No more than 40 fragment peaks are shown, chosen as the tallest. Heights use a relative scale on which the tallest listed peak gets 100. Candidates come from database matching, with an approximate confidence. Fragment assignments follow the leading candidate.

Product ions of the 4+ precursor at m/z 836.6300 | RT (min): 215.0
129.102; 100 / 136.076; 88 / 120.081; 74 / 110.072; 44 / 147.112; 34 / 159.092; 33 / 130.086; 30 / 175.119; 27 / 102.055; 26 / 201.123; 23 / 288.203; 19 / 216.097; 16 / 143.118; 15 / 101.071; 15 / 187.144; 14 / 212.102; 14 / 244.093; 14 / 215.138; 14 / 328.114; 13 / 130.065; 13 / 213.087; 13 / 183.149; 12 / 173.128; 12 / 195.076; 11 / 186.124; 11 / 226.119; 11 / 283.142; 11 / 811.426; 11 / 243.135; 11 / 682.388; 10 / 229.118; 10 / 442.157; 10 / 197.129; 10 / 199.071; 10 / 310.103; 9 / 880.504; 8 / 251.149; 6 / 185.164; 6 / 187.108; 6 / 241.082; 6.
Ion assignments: [(147.11, "y1+ +K"), (682.39, "y6+"), (811.43, "y7+ +E"), (212.10, "b2+ +NP"), (442.16, "b4+ +DD"), (129.10, "y1-H2O+"), (130.09, "y1-NH3+"), (195.08, "b2-NH3+"), (310.10, "b3-NH3+"), (173.13, "int(SL-CO)"), (187.14, "int(IT-CO)"), (197.13, "int(IT-H2O)"), (201.12, "int(SL)"), (213.09, "int(PD)"), (215.14, "int(IT)"), (216.10, "int(TN)"), (229.12, "int(DI)"), (251.15, "int(HL)"), (328.11, "int(PDD)"), (102.06, "imm(E)"), (110.07, "imm(H)"), (120.08, "imm(F)"), (136.08, "imm(Y)"), (159.09, "imm(W)")]
Leading candidate: NPDDITN(deam)EEYGEFYKSLTNDWEDHLAVK (0.25) or NPDDITNEEYGEFYKSLTN(deam)DWEDHLAVK (0.20) or NPDDITNEEYGEFYKSLTNDWEDHLAVK selected as M+1 (0.05) or N(deam)PDDITNEEYGEFYKSLTNDWEDHLAVK (0.05)
Measured neutral mass: 3342.491 Da

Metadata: The sample analysed here came from Homo sapiens. Experimental condition: material: primary fibroblasts; treatment: interleukin 1-beta; extract: cytoplasmic fraction; method: Q Exactive, data-dependent, label-free. The enzyme used for digestion was trypsin. These are HCD spectra.